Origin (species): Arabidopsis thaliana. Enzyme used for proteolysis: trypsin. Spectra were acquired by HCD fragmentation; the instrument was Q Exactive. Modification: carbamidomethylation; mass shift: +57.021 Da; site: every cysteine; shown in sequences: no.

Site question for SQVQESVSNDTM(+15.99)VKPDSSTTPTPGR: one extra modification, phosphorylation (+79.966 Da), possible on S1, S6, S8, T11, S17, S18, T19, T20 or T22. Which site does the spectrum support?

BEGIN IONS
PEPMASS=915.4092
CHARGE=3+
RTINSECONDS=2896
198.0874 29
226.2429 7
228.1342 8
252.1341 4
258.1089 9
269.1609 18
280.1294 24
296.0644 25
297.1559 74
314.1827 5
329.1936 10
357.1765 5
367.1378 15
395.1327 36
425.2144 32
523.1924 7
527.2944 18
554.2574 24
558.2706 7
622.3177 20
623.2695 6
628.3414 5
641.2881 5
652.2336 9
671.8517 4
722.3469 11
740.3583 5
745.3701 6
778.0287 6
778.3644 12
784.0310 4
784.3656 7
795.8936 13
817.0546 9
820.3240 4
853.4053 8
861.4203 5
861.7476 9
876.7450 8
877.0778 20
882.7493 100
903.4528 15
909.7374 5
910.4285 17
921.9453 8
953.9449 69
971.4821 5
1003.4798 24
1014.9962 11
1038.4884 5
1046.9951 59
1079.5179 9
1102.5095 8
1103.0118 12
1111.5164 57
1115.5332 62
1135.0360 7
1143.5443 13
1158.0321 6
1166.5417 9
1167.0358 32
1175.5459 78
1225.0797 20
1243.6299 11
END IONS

y20++ at 1046.9951, y21++ at 1111.5164 and y22++ at 1175.5459 can be explained by S1 but not by S6. It is S1, and not S8, that fits y18++ at 953.9449, y20++ at 1046.9951 and y22++ at 1175.5459. ion(s): y18++ at 953.9449, y20++ at 1046.9951 and y22++ at 1175.5459 | fits: S1 | does not fit: T11. Site assignment: S1 (S(+79.97)QVQESVSNDTM(+15.99)VKPDSSTTPTPGR).

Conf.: 99%
Explained peaks: parent-H3PO4+++ at 882.7493 | y22++ at 1175.5459 | b3-H3PO4 at 297.1559 | y18++ at 953.9449 | y11 at 1115.5332 | y20++ at 1046.9951 | y21++ at 1111.5164 | b3 at 395.1327 | y22-NH3++ at 1167.0358 | b4-H3PO4 at 425.2144 | b2-H3PO4 at 198.0874 | b2 at 296.0644 | b5-H3PO4 at 554.2574 | y19++ at 1003.4798 | y12++ at 622.3177 | y23++ at 1225.0797 | y5 at 527.2944 | y17++ at 910.4285 | y9 at 903.4528 | a3 at 367.1378 | y15++ at 795.8936 | y22-CH4SO++ at 1143.5443 | y21-NH3++ at 1103.0118 | y12 at 1243.6299 | y20-CH4SO++ at 1014.9962 | y3 at 329.1936 | b5 at 652.2336 | int. QE at 258.1089 | y22-H2O++ at 1166.5417 | y21-CH4SO++ at 1079.5179 | y23+++ at 817.0546 | y18-CH4SO++ at 921.9453 | y21-H2O++ at 1102.5095 | y16++ at 853.4053 | int. QV at 228.1342 | y11++ at 558.2706 | y22+++ iso1 at 784.3656 | b4 at 523.1924 | y14++ at 745.3701 | int. VQE at 357.1765 | b7-H3PO4 at 740.3583 | y19-CH4SO++ at 971.4821 | parent-NH3+++ at 909.7374 | y20-NH3++ at 1038.4884 | b6-H3PO4 at 641.2881 | y6 at 628.3414 | y13++ at 671.8517 | b7-H2O at 820.3240 | y22+++ at 784.0310